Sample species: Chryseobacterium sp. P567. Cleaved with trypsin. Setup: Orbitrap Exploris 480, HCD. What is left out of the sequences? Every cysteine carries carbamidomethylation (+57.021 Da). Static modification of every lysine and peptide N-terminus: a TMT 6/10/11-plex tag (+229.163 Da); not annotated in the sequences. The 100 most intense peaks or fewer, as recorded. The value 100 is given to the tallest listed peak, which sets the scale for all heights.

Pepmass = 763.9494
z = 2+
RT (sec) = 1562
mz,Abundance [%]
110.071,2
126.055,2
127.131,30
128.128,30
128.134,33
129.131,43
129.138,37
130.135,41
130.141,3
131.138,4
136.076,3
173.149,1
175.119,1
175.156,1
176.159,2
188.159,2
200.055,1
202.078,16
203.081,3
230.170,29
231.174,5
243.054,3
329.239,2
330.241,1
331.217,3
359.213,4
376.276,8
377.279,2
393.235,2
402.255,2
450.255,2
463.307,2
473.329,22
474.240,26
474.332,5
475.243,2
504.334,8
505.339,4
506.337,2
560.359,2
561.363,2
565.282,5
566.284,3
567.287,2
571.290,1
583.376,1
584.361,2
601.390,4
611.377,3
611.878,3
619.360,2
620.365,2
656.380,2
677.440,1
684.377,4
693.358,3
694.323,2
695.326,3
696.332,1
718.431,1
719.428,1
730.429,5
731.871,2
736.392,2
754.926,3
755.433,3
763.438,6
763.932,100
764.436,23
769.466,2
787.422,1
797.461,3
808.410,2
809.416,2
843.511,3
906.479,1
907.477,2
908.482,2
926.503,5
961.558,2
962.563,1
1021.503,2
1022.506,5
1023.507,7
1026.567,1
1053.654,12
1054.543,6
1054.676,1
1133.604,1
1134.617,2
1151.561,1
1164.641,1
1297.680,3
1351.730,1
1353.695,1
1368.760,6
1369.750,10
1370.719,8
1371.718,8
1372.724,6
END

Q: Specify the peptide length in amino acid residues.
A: 9 residues long.

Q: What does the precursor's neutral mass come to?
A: First m/z − 1.00728, then × 2: 1525.884 Da.

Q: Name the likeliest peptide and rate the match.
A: EDPIIEQPK
Confidence: 90%
Alternatives: none in contention

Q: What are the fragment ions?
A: {"127.13": "reporter ion", "128.13": "reporter ion", "128.13": "reporter ion", "129.13": "reporter ion", "129.14": "reporter ion", "130.14": "reporter ion", "130.14": "reporter ion", "131.14": "reporter ion", "230.17": "cleaved tag", "231.17": "cleaved tag isotope", "331.22": "a1", "359.21": "b1", "376.28": "y1", "377.28": "y1 isotope", "473.33": "y2", "474.24": "b2", "474.33": "y2 isotope", "475.24": "b2 isotope", "571.29": "b3", "583.38": "y3-H2O", "584.36": "y3-NH3", "601.39": "y3", "656.38": "a4", "684.38": "b4", "730.43": "y4", "755.43": "precursor-NH3++", "769.47": "a5", "797.46": "b5", "843.51": "y5", "926.50": "b6", "1053.65": "y7", "1133.60": "b8-H2O"}